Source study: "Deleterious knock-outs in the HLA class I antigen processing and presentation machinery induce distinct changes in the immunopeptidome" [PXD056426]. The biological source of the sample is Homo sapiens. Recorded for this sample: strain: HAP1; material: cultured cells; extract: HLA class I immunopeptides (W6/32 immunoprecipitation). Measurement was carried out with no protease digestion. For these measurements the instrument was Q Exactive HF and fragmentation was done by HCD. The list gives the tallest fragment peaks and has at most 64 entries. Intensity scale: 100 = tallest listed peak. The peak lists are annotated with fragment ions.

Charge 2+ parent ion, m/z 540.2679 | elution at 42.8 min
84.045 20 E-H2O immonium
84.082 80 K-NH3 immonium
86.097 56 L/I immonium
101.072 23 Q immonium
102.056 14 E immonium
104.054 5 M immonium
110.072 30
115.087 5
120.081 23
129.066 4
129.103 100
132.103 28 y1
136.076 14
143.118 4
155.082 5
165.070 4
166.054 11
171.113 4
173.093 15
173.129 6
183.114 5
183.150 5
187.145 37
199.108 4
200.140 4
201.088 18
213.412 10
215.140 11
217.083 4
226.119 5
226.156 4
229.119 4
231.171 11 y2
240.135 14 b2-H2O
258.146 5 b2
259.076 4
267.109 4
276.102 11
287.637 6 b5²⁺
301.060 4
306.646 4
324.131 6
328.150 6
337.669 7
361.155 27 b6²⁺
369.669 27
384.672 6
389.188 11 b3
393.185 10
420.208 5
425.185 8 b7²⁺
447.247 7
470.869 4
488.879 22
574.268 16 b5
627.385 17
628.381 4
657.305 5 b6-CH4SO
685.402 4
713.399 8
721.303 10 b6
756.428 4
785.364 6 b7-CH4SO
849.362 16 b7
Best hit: KEMGQM(+15.99)QVL, probability 0.99
Elemental formula: C44H78N12O15S2 | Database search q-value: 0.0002 | Protein's organism: Homo sapiens | Measured neutral mass: 1078.521 Da | Order taken from the database: K1-E2, G4-Q5